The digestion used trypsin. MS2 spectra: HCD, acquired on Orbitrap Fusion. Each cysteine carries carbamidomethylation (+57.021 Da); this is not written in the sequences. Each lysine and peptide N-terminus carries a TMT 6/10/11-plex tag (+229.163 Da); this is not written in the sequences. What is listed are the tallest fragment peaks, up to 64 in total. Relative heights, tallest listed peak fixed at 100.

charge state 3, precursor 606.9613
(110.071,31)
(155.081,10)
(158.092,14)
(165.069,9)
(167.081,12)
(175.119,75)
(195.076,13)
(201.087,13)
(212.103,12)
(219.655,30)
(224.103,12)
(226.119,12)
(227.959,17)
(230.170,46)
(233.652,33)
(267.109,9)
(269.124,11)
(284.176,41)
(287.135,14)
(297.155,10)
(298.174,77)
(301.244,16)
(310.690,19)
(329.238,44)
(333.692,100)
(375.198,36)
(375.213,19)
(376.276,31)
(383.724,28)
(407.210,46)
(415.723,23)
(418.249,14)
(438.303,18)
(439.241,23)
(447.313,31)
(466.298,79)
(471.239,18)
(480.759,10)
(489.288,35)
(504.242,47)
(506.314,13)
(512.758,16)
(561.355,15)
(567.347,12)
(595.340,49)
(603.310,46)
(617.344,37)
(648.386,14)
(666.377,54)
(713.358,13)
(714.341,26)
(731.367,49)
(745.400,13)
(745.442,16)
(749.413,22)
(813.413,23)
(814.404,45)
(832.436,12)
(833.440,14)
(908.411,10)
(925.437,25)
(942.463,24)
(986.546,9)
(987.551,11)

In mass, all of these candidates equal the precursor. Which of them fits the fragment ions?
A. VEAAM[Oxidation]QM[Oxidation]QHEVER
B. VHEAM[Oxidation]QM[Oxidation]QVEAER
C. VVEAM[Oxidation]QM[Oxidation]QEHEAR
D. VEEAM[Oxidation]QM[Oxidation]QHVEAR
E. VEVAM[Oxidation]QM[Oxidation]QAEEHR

VHEAM[Oxidation]QM[Oxidation]QVEAER, choice B.

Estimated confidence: 99%
Ions assigned:
* 110.071 = imm H
* 158.092 = y1-NH3
* 175.119 = y1
* 201.087 = internal-EA
* 230.170 = tag ion
* 233.652 = b2^2
* 267.109 = internal-HE
* 287.135 = y2-NH3
* 298.174 = b3^2
* 301.244 = a1
* 329.238 = b1
* 333.692 = b4^2
* 375.198 = y3
* 407.210 = b5^2
* 438.303 = a2
* 466.298 = b2
* 471.239 = b6^2
* 504.242 = y4
* 567.347 = a3
* 595.340 = b3
* 603.310 = y5
* 666.377 = b4
* 713.358 = y6-H2O
* 714.341 = y6-NH3
* 731.367 = y6
* 749.413 = b5-CH4SO
* 813.413 = b5
* 814.404 = y7-CH4SO
* 942.463 = y8-CH4SO